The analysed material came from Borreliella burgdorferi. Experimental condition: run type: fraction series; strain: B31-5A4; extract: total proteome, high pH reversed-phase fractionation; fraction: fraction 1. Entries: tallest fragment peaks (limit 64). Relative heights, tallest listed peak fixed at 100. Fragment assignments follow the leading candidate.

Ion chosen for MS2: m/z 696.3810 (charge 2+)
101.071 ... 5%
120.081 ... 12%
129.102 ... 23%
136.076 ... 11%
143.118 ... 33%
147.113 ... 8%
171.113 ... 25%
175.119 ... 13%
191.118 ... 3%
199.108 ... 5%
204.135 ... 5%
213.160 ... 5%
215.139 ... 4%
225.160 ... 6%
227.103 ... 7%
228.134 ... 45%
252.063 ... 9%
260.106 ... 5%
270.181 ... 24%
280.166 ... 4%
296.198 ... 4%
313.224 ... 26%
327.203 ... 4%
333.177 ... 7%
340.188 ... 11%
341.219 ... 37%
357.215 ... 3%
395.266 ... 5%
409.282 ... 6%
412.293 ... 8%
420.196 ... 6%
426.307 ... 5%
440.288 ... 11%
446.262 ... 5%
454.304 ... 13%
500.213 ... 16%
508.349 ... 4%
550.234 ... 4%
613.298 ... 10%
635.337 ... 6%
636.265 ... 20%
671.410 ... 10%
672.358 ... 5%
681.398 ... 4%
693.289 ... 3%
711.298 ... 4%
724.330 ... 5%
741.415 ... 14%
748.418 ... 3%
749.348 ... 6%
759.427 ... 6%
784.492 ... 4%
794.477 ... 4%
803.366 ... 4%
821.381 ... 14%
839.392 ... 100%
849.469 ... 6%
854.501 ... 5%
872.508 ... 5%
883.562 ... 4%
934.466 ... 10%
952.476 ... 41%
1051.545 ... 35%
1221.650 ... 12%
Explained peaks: nothing assigned
Peptide candidates: unidentified
Neutral mass: 1390.747 Da